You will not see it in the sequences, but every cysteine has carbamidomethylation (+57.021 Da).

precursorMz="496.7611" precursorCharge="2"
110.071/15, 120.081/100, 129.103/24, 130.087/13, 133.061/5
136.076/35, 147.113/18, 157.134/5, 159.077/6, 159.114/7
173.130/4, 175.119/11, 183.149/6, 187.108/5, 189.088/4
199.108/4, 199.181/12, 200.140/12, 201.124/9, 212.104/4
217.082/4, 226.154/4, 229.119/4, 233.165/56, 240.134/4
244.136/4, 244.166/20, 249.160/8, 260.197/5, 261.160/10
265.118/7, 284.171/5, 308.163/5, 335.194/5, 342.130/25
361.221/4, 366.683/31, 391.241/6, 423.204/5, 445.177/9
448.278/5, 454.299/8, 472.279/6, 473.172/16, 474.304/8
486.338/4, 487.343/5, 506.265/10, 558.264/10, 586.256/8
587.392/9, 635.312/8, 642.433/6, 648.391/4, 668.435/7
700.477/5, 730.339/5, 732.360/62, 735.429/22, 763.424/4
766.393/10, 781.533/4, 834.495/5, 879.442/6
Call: IFPEDMLK, 99%
Molecular formula: C46H73N9O13S | Precursor error: +2.8 ppm | Explained intensity: 52% | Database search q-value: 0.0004 | Stretches of unproven order: I1-F2
Assigned peaks:
immonium F	120.081
y1-H2O+	129.103
y1-NH3+	130.087
y1+	147.113
a2+	233.165
y2+	260.197
b2+	261.160
internal PED	342.130
y6++	366.683
y3+	391.241
internal PEDM	473.172
y4+	506.265
internal PEDML	586.256
y5+	635.312
y6+	732.360

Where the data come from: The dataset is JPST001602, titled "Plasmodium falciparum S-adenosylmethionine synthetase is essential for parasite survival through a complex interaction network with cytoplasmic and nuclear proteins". Sample conditions: organism: Plasmodium falciparum; strain: NF54; extract: streptavidin pull-down of biotinylated proteins; method: nanoLC-MS/MS Orbitrap Exploris 480 DDA positive mode. Cleaved with trypsin. Fragmentation was done with HCD.